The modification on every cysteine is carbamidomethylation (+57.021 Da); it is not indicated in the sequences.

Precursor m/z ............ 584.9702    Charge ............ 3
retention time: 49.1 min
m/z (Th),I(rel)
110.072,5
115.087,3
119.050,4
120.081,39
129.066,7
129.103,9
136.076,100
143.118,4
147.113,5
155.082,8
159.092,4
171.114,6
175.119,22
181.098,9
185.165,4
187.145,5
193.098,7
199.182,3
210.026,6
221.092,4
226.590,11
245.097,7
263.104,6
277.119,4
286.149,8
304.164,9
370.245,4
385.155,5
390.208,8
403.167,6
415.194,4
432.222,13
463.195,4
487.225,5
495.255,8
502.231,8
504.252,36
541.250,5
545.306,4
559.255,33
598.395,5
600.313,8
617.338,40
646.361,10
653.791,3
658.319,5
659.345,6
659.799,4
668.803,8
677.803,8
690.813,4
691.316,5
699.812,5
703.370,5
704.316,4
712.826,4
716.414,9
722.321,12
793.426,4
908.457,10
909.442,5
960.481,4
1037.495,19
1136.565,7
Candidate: KQLFEFDEVLNSQR
Match confidence: 99%
Monoisotopic mass: 1751.8842 Da
Precursor mass error: +2.6 ppm
Bond coverage: 9 of 13
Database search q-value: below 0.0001
Neutral mass: 1751.889 Da
Residues whose order the peaks leave open: K1-L3, F4-E5, S12-Q13
Fragment annotation:
m/z 175.119: y1
m/z 390.208: y3
m/z 504.252: y4
m/z 617.338: y5
m/z 716.414: y6
m/z 960.481: y8
m/z 370.245: b3
m/z 646.361: b5
m/z 793.426: b6
m/z 908.457: b7
m/z 1037.495: b8
m/z 1136.565: b9
m/z 286.149: y2-NH3
m/z 487.225: y4-NH3
m/z 600.313: y5-NH3
m/z 120.081: b2-H2O(2+)

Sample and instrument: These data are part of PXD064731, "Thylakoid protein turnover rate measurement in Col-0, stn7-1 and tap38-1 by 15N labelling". The sample comes from Arabidopsis thaliana. Experimental condition: strain: Col-0; genotype: wild type; treatment: 15N metabolic labelling. For digestion, trypsin was used. The instrument in this experiment was Orbitrap Exploris 240; ions were fragmented by HCD.